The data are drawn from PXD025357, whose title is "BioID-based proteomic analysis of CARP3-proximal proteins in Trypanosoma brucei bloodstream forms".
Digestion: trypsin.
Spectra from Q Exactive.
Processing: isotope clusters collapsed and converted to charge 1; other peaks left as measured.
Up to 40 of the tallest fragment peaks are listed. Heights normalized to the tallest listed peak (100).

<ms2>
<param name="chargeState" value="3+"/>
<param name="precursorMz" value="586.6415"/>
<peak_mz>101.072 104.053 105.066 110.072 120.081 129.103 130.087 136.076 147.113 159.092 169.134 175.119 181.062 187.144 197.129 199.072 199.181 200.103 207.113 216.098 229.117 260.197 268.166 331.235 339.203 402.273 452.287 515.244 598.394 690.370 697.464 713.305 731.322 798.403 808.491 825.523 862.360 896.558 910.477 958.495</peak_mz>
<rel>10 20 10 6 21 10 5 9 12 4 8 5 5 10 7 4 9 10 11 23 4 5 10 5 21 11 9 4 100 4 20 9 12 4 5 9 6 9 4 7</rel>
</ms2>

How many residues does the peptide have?
The peptide is 17 residues long.

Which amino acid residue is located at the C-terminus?
Lysine, symbol K.

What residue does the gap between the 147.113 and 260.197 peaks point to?
A residue mass of 113.084, that of leucine or isoleucine (L/I), matches the observed gap of 113.084.

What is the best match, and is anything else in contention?
1. SQLDASEMAQVPVAALK: near certain

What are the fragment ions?
101.07 [Imm-Q] | 104.05 [Imm-M] | 129.10 [y1-H2O] | 130.09 [y1-NH3] | 147.11 [y1] | 169.13 [internal VP-CO] | 197.13 [internal VP] | 199.07 [b2-NH3] | 200.10 [internal AQ] | 216.10 [b2] | 229.12 [internal LD] | 260.20 [y2] | 268.17 [internal PVA] | 331.24 [y3] | 339.20 [internal PVAA] | 402.27 [y4] | 452.29 [internal PVAAL] | 515.24 [b5] | 598.39 [y6] | 697.46 [y7] | 713.31 [b7-H2O] | 731.32 [b7] | 808.49 [y8-NH3] | 825.52 [y8] | 862.36 [b8] | 896.56 [y9]

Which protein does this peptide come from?
69 kDa paraflagellar rod protein (PFRA, P22225), residues 167 to 183 (other genes whose proteins hold it: 1).

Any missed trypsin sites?
No, none.

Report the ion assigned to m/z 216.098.
The annotation at m/z 216.098 is b2, which stands for the first 2 residues (SQ), charge 1+.